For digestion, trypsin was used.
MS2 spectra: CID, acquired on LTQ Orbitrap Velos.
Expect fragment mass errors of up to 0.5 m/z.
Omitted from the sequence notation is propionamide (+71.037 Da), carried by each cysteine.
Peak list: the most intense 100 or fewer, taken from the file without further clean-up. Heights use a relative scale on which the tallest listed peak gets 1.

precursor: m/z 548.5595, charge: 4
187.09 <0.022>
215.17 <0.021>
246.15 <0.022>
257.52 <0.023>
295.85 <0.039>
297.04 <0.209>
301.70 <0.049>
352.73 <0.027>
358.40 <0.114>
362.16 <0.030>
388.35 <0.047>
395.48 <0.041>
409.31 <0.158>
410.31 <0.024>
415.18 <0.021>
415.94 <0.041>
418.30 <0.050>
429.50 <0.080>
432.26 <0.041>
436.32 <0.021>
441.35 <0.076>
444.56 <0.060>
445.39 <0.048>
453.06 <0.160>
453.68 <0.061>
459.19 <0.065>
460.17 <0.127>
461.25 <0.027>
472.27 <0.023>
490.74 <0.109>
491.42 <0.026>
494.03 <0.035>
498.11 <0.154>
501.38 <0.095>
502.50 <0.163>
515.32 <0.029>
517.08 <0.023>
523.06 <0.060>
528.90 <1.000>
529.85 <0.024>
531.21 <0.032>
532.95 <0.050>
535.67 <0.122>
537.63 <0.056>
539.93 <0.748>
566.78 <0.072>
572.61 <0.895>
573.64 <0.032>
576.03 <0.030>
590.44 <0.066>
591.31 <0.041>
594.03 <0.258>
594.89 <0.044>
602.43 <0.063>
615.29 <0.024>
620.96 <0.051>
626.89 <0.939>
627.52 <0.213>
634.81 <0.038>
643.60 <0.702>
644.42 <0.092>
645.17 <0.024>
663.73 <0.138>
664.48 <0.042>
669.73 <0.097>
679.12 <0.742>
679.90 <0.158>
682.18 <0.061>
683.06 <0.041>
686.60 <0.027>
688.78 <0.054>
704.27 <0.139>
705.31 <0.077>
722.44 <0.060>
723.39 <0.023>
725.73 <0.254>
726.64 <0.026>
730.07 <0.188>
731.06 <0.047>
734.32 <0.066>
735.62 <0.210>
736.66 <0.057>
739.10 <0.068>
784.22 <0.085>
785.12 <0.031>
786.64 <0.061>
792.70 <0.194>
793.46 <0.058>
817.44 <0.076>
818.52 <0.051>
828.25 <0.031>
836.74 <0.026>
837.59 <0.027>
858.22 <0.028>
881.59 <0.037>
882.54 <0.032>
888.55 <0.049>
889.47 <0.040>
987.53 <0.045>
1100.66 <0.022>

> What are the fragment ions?
y3 +IKK at 388.35 | y4 +L at 501.38 | y5 +T at 602.43 | y6(2+) +L at 358.40 | y10(2+) at 594.03 | y11(2+) +V at 643.60 | y12(2+) +A at 679.12 | y12(3+) at 453.06 | y13(2+) +L at 735.62 | y13(3+) at 490.74 | y14(2+) +N at 792.70 | y14(3+) at 528.90 | y15(3+) +M at 572.61 | y16(3+) +Y at 626.89 | b6 at 722.44 | b3-17 at 297.04 | b4-17 at 460.17 | b6-18 at 704.27 | b13-18(2+) at 730.07 | b4-17 iso1 at 461.25 | b6 iso1 at 723.39

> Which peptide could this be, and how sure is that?
QGQYMNLAVLKDDLTLIKK
Certainty: high

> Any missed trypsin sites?
Missed sites: 2, after K11 and K18.